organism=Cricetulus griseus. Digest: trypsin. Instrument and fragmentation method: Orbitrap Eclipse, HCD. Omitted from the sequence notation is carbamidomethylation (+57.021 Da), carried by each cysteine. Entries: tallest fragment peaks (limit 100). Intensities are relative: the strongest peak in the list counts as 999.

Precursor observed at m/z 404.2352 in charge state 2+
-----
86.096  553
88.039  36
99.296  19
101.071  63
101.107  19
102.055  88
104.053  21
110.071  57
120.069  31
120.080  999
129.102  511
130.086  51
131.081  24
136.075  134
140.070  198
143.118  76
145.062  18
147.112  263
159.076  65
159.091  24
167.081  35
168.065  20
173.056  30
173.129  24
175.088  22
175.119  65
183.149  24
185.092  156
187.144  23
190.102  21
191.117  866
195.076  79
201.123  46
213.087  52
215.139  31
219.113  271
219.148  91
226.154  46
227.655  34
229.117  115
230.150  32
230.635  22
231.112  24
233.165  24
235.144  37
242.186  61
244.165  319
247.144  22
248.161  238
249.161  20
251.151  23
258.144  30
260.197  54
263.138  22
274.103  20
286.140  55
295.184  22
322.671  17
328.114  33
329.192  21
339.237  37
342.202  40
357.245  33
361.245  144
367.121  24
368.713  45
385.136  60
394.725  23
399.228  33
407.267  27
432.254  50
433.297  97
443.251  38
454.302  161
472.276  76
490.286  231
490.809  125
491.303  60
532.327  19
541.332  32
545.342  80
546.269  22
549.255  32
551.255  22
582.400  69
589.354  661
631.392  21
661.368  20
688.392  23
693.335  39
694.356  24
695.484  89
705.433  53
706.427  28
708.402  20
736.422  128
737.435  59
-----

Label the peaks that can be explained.
| m/z | ion |
|---|---|
| 86.10 | Imm-L/I |
| 101.11 | Imm-K |
| 102.06 | Imm-E |
| 120.08 | Imm-F |
| 129.10 | y(1)-H2O |
| 130.09 | y(1)-NH3 |
| 147.11 | y(1) |
| 187.14 | LT-CO internal |
| 191.12 | a(2) |
| 201.12 | VE-CO internal |
| 215.14 | LT internal |
| 219.11 | b(2) |
| 219.15 | FV-CO internal |
| 229.12 | VE internal |
| 230.15 | y(2)-H2O |
| 247.14 | FV internal |
| 248.16 | y(2) |
| 295.18 | y(5)^2 |
| 342.20 | VEL internal |
| 361.25 | y(3) |
| 368.71 | y(6)^2 |
| 443.25 | VELT internal |
| 472.28 | y(4)-H2O |
| 490.29 | y(4) |
| 589.35 | y(5) |
| 736.42 | y(6) |

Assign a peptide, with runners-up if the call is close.
* AFVELTK [90%]

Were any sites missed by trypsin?
Zero.

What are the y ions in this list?
y1, y2, y3, y4, y5 and y6.